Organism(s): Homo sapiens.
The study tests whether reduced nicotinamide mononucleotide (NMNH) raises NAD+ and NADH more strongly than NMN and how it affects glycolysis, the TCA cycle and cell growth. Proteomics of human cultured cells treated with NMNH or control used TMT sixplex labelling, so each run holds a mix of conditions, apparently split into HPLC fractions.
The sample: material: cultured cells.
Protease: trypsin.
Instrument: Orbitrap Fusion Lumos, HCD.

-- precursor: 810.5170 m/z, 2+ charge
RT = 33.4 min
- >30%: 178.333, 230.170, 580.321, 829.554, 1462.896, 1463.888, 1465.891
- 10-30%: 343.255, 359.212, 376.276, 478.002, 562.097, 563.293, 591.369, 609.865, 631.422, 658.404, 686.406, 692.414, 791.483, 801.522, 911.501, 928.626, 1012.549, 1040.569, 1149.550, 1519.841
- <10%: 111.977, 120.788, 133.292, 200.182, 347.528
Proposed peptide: (tmt)-EIK(tmt)VTSGAK(tmt)
Certainty: near certain
Other contenders: none
PTMs: a TMT 6/10/11-plex tag on the N-terminus, a TMT 6/10/11-plex tag on K3 and a TMT 6/10/11-plex tag on K9
Molecular formula: C64[13C]12H133N14[15N]3O20
Calculated mass: 1619.0226 Da
Matched intensity: 36%
Backbone bonds with an ion: 5 of 8
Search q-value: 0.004
From protein: Ubiquitin domain-containing protein UBFD1 (UBFD1, O14562)
Species: Homo sapiens
Order not shown by the fragments: I2-K3, S6-A8
Peak annotations: 230.17 is whole tag, 359.21 is b1, 376.28 is y1, 591.37 is y4, 631.42 is y8++, 692.41 is y5, 791.48 is y6, 801.52 is precursor-H2O++, 829.55 is b3, 928.63 is b4